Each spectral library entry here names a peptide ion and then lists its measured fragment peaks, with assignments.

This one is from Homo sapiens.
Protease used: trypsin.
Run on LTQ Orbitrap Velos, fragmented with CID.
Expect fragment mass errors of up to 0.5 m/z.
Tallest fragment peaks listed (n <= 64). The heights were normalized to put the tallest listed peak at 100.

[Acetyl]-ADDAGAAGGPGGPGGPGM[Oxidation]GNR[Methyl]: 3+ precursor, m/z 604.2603
344.15	14	b3+
372.52	24	?
381.48	32	?
415.41	12	?
436.19	12	?
436.89	28	y9++
445.06	15	?
472.26	33	b5+
477.34	13	?
486.47	31	?
487.37	18	?
496.40	15	?
510.33	59	?
511.38	12	?
525.81	54	?
533.79	20	?
540.32	12	?
542.41	54	y12++
543.23	51	?
552.71	37	?
559.65	26	?
560.36	16	?
564.31	19	y5+
567.44	22	?
570.90	96	y13++
572.02	13	?
573.76	11	?
576.12	12	b15++
577.40	31	?
581.59	13	?
582.74	42	?
583.54	35	?
585.15	16	?
586.28	53	?
587.03	100	?
588.76	49	?
589.72	25	?
590.55	32	?
592.50	79	?
593.62	26	?
595.00	70	?
595.88	17	?
614.25	16	b7+
624.56	14	b16++
635.01	86	y15++
651.50	62	?
652.52	20	?
654.55	13	?
661.39	16	y6+
670.10	20	?
671.19	36	b8+
688.61	11	?
693.26	16	?
699.13	70	y17++
711.14	13	?
734.62	12	y18++
761.70	37	?
762.57	28	?
792.84	17	?
800.20	14	?
828.75	30	?
840.43	15	?
872.51	14	y9+
1050.54	15	?
Posterior probability: 0.90

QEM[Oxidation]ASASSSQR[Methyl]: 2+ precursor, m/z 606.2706
388.28	7	b3-NH3+
389.26	1	b3-NH3+ isotope
404.32	3	y3+
405.25	1	?
449.27	3	?
459.22	8	b4-NH3+
476.41	2	?
477.62	2	?
478.47	1	?
491.29	7	y4+
492.16	2	y4+ isotope
518.05	1	?
521.04	1	?
528.16	5	?
530.10	1	?
533.41	2	?
542.10	2	?
542.76	2	?
545.24	1	?
546.27	5	b5-NH3+
547.41	2	b5-NH3+ isotope
548.31	1	?
549.13	1	?
552.85	2	?
553.90	1	?
556.42	2	?
559.98	2	?
560.77	1	?
562.02	3	?
563.25	2	?
564.20	1	?
565.52	8	?
566.37	1	?
571.04	2	?
572.04	2	?
573.15	5	?
574.11	3	?
574.94	3	?
576.18	2	?
577.38	2	?
578.37	14	y5+
579.50	6	y5+ isotope
580.30	2	?
581.59	1	?
584.01	2	?
585.03	2	?
587.23	2	?
588.02	21	?
589.00	38	?
590.33	3	?
591.26	5	?
594.02	1	?
594.76	4	?
595.66	2	?
597.42	100	prec-H2O++
598.37	2	?
649.40	8	y6+
650.45	2	y6+ isotope
704.38	2	?
736.47	8	y7+
737.57	2	y7+ isotope
807.50	4	y8+
954.57	1	?
955.69	1	?
Posterior probability: 0.99